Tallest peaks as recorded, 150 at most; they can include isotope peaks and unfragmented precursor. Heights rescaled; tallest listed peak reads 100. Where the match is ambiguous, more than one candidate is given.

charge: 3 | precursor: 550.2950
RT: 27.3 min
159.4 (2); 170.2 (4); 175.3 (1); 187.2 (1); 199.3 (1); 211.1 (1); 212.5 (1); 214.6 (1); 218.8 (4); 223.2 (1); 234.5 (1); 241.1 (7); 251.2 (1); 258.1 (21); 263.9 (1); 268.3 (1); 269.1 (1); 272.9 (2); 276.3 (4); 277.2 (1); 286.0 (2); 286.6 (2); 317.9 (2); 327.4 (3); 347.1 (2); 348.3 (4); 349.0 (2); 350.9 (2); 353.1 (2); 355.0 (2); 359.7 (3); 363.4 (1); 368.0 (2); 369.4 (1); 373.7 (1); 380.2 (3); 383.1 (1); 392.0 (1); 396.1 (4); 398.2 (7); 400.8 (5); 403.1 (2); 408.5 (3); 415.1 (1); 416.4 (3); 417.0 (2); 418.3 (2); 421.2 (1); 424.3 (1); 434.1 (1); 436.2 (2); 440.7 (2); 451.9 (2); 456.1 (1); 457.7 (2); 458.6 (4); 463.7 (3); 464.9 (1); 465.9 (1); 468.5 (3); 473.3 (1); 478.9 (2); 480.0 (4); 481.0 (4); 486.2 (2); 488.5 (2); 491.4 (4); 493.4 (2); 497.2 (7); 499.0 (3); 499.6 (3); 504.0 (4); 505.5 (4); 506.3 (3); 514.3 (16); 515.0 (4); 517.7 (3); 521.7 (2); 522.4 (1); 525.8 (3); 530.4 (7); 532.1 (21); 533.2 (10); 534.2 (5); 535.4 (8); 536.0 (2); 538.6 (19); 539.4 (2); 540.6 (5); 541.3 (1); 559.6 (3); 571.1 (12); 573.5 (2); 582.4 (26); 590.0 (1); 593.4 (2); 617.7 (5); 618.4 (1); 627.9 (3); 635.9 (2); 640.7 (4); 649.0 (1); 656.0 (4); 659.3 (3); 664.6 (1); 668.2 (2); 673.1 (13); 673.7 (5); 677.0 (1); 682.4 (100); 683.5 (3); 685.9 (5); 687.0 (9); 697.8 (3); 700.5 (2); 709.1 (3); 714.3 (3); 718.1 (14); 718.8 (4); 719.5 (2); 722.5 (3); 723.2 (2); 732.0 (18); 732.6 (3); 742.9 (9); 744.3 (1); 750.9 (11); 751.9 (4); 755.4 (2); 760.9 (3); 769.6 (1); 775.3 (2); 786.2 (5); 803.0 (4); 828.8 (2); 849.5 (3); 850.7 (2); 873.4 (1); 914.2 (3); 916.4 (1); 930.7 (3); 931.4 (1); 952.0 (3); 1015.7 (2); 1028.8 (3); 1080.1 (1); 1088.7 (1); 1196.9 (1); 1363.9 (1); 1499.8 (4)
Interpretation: WVEAGLFKPSGDKSK - 99%
PTMs: none | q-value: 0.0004 | From protein: Valine--tRNA ligase (valS, A0A2T5IR62) | Protein positions: 24-38 | Order not shown by the fragments: E3-A4, G5-K8, P9-K15
Peak labels: 258.1: a_2, 359.7: y_7^2, 486.2: b_4, 582.4: y_11^2, 682.4: y_13^2, 718.1: y_7, 732.0: y_14^2, 742.9: b_14-H2O^2

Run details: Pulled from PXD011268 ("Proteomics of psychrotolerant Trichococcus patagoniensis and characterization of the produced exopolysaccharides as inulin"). Taxonomy: Trichococcus patagoniensis. Sample conditions: strain: DSM 18806T; material: cells; treatment: growth at 30 °C; extract: French press lysate, in-gel tryptic digest; fraction: gel slice a. Protease for the digest: trypsin. Fragmentation: CID; instrument: LTQ Orbitrap. Fragment tolerance: 0.5 m/z.